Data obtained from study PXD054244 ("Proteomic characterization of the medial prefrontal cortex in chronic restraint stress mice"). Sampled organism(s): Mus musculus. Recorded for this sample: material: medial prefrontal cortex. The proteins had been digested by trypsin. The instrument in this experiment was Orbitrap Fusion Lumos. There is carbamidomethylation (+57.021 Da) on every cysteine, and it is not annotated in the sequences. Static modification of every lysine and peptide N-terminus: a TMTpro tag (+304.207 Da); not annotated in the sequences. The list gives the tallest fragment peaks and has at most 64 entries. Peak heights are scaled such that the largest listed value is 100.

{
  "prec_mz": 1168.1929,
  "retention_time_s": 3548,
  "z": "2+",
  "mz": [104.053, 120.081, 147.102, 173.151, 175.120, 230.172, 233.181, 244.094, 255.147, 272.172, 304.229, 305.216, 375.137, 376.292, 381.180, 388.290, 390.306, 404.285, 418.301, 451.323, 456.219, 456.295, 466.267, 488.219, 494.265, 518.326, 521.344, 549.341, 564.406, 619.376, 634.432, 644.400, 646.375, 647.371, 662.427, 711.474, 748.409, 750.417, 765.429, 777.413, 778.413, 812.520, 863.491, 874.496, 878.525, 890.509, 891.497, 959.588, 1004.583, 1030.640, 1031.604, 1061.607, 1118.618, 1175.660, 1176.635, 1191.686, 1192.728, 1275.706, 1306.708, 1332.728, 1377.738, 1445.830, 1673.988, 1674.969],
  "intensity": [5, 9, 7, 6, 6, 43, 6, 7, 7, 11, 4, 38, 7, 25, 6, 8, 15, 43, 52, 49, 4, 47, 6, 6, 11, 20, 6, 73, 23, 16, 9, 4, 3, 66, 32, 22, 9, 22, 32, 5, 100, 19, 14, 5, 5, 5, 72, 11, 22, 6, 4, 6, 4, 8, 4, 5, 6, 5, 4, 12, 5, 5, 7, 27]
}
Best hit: LMIPNTGISLLIPPDAIPR (confidence 99%)
Modified residues: only the fixed ones | Theoretical neutral mass: 2334.3670 Da | Precursor mass error: +1.8 ppm | Cleavages seen: 9 of 18 | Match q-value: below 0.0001 | Organism: Mus musculus | Residues the ladder does not order: P4-G7, I8-L11, P13-D15, A16-I17
Ions assigned: {"immonium M": 104.053, "y1": 175.120, "y2-NH3": 255.147, "y2": 272.172, "whole tag": 305.216, "int(PPDA)": 381.180, "a1": 390.306, "b1": 418.301, "y4": 456.295, "int(PPDAI)": 494.265, "a2": 521.344, "b2": 549.341, "a3": 634.432, "y12-NH3++": 644.400, "b3": 662.427, "y7-NH3": 748.409, "y7": 765.429, "y8": 878.525, "b7": 1031.604, "y14-NH3": 1445.830, "y16": 1673.988}
Apparently also in the isolation window: VNEMIIGGGMAFTFLK (2+), giving y1 451.323, b2 518.326, y2 564.406, b3 647.371, y3 711.474, b4 778.413, y4 812.520, b5 891.497, y5 959.588, b6 1004.583, b7 1061.607